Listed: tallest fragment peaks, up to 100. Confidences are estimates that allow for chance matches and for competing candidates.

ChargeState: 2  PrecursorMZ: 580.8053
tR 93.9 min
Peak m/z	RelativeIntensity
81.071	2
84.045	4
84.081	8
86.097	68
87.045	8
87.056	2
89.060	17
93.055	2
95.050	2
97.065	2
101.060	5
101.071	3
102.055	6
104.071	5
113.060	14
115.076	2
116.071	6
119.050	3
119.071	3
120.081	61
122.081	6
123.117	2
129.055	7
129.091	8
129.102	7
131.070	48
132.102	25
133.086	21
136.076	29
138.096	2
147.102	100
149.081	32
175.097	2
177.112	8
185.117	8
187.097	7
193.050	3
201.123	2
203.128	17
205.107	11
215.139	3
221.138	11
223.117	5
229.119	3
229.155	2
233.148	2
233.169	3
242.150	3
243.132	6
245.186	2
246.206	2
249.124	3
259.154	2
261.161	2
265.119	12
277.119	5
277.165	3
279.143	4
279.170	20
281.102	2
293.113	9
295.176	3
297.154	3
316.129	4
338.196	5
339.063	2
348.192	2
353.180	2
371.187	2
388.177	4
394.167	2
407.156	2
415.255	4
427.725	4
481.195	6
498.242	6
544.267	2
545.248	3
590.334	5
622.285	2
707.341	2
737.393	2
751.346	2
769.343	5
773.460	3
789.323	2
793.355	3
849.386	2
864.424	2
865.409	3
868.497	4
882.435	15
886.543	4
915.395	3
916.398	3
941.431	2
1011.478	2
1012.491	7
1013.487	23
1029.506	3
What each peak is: 84.045 = imm E-H2O | 84.081 = imm K-NH3 | 86.097 = imm L/I | 87.056 = imm N | 102.055 = imm E | 120.081 = imm F | 132.102 = y1 | 136.076 = imm Y | 261.161 = y2-H2O | 265.119 = a2 | 279.170 = y2 | 293.113 = b2 | 348.192 = SFL internal | 407.156 = b3 | 622.285 = b5 | 751.346 = b6-H2O | 864.424 = b7-H2O | 865.409 = b7-NH3 | 868.497 = y7 | 882.435 = b7 | 1029.506 = b8
Proposed sequence: YENKSFLFL, very strong
Modifications: none | Formula: C57H81N11O15 | Calculated mass: 1159.5914 Da | Precursor error: +4.0 ppm | Explained intensity: 34% | Backbone bonds with an ion: 5 of 8 | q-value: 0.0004 | Protein: Protein FAM118B (FAM118B, Q9BPY3) | Protein positions: 239-247 | Order not fixed by the main ion series: Y1-E2, K4-S5, F6-L7

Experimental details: The sample material stems from Homo sapiens. Sample conditions: strain: HMy2.C1R transfected with HLA-B*40:02; material: B lymphoblastoid cells; extract: HLA class I-bound peptides (W6/32 immunoaffinity, acid elution). These peptides were analyzed without prior protease digestion. Measured on Q Exactive (HCD).